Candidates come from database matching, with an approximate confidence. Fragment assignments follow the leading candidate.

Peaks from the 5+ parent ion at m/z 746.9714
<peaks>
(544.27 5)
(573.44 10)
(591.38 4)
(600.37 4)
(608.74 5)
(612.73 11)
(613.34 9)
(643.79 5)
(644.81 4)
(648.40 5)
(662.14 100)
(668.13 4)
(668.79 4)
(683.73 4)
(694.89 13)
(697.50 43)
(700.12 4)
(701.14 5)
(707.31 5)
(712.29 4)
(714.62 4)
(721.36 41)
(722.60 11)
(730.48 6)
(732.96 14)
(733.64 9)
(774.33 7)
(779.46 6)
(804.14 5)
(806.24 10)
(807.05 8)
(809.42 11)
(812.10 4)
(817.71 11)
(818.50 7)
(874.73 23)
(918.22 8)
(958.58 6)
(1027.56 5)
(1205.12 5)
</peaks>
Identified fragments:
544.27 y3 +PAK[TMT6plex]
662.14 y11(2+)
697.50 y12(2+) +A
732.96 y13(2+) +A
721.36 b5
874.73 b15(2+)
918.22 b16(2+) +S
648.40 y12-H3PO4(2+)
958.58 b17-H2O(2+)
613.34 y4-H3PO4 or y10(2+)
Sequence: [TMT6plex]-GAS[Phospho]PVPESSLTADLLSVDAFAAPSPASTAS[Phospho]PAK[TMT6plex] - favoured; alternatively [TMT6plex]-GAS[Phospho]PVPESSLTADLLSVDAFAAPS[Phospho]PASTASPAK[TMT6plex] - outside chance; alternatively [TMT6plex]-GAS[Phospho]PVPESSLTADLLSVDAFAAPSPAS[Phospho]TASPAK[TMT6plex] - outside chance
Positional isomers that this scan does not fully resolve.
Observed mass: 3729.821 Da

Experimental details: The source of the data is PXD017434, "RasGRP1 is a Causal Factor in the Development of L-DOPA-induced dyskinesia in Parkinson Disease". organism=Mus musculus. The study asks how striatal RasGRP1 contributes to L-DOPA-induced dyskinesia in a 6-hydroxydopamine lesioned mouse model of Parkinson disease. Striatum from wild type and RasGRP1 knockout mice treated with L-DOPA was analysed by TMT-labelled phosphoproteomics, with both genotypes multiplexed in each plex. Sample conditions: material: striatum; treatment: L-DOPA; extract: phosphopeptide enrichment (Fe-NTA). Enzyme used for proteolysis: trypsin. Acquired on Orbitrap Fusion with CID. Fragment m/z values are accurate only to about 0.5.